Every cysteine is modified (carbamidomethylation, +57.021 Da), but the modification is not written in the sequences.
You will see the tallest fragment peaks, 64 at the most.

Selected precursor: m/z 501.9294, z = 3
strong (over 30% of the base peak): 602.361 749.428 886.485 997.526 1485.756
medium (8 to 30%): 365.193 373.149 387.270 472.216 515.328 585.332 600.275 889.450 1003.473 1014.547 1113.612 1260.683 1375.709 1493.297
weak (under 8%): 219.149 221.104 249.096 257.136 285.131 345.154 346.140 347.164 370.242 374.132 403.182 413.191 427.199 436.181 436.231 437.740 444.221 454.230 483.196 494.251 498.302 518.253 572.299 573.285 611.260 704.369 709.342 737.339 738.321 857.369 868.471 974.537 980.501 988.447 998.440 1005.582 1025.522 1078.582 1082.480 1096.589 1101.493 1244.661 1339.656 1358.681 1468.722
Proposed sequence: QDFVQHFSQIVR - 0.99
Modifications: none
Formula: C68H102N20O19
Calculated monoisotopic mass: 1502.7630 Da
Cleavages seen: 9 of 11
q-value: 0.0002
Organism: Homo sapiens
Stretches of unproven order: I10-R12
Fragment matches: 365.193: internal-VQH; 370.242: y3-NH3; 373.149: b3-H2O; 374.132: b3-NH3; 387.270: y3; 413.191: internal-QHF; 472.216: b4-H2O; 498.302: y4-NH3; 515.328: y4; 585.332: y5-NH3; 600.275: b5-H2O; 602.361: y5; 737.339: b6-H2O; 738.321: b6-NH3; 749.428: y6; 868.471: y7-H2O; 886.485: y7; 997.526: y8-NH3; 1014.547: y8; 1096.589: y9-NH3; 1113.612: y9; 1260.683: y10; 1358.681: y11-NH3; 1375.709: y11

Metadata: The sample analysed here came from Homo sapiens. Conditions of this sample: strain: Caco-2; material: cells. Peptides were generated by digestion with trypsin. The instrument was Q Exactive. Fragment peaks have been charge-reduced to 1+ wherever their charge could be determined.